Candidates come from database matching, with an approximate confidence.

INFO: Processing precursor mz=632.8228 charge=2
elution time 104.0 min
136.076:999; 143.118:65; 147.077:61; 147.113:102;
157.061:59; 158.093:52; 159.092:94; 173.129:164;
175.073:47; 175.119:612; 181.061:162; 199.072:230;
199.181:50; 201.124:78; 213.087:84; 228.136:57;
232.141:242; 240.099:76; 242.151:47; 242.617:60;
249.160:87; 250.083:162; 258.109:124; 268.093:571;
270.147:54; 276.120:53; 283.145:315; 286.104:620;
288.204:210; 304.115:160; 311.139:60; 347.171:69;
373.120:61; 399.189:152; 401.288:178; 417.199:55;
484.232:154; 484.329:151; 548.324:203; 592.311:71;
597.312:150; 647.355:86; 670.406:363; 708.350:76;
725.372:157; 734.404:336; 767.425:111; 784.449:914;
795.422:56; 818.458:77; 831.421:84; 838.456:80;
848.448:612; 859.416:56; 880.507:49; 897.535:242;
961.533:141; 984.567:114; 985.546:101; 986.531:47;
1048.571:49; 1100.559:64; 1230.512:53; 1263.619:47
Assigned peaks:
- 158.093: y1-NH3
- 159.092: Imm-W
- 175.119: y1
- 199.072: b2-H2O
- 276.120: a3
- 286.104: b3-H2O
- 288.204: y2
- 304.115: b3
- 399.189: b4-H2O
- 401.288: y3
- 417.199: b4
- 484.329: y4-CH4SO
- 548.324: y4
- 670.406: y5-CH4SO
- 734.404: y5
- 784.449: y6-CH4SO
- 831.421: y6-NH3
- 848.448: y6
- 897.535: y7-CH4SO
- 961.533: y7
- 984.567: y8-CH4SO
- 1048.571: y8
Possible identities:
1) [Acetyl]-SSSLNWM[Oxidation]IIR - very high
Chemical formula: C55H89N15O17S; Explained intensity: 52%; Backbone bonds with an ion: 8 of 9; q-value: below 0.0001; Protein: Large ribosomal subunit protein eL28 (RpL28, Q5UAR0); Order taken from the database: S1-S2
Probably co-isolated: FYLESHPDC[Carbamidomethyl]LYDFLQIHDGR (4+, m/z 632.05): y2 232.141, b2 311.139, y3 347.171, y5 597.312, y6 725.372, y7 838.456, y10 1263.619

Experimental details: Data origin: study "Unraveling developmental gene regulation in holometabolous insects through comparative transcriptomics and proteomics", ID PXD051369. The sample was obtained from Bombyx mori. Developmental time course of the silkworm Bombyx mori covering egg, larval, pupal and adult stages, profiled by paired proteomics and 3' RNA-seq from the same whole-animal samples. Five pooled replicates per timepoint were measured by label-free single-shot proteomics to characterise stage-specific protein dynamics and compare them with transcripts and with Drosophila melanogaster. Peptides were produced with trypsin as the protease. Acquisition: HCD on Orbitrap Exploris 480.